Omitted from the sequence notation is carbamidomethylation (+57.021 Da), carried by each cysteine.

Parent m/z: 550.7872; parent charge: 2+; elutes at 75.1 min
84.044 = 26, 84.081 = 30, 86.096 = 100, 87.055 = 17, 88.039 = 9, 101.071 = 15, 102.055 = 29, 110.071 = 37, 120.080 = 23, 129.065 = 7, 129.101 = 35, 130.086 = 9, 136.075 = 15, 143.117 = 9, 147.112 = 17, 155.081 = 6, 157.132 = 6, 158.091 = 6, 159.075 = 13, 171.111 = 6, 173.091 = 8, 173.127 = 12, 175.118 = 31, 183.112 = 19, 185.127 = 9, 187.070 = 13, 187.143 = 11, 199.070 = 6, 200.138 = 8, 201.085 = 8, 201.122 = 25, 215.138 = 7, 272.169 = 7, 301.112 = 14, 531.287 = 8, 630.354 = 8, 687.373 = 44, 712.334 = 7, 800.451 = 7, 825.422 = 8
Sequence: DANLGVENLR 0.99
Formula: C45H77N15O17
Precursor mass error: -2.1 ppm
Share of listed intensity explained: 48%
Cleavages seen: 6 of 9
Species: Mus musculus
Neutral mass: 1099.560 Da
Stretches of unproven order: D1-A2, E7-L9
Fragment annotation:
y1 175.118
y4 531.287
y5 630.354
y6 687.373
y7 800.451
b2 187.070
b3 301.112
y1-NH3 158.091
a1 88.039
a2 159.075
imm. E-H2O 84.044
imm. L/I 86.096
imm. N 87.055
imm. E 102.055

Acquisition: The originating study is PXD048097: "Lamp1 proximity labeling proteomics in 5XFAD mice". The sample under study is from Mus musculus. Recorded for this sample: treatment: proximity labeling with Lamp1 bait. Proteins were cut into peptides with trypsin. Spectra were acquired by HCD fragmentation; the instrument was Q Exactive.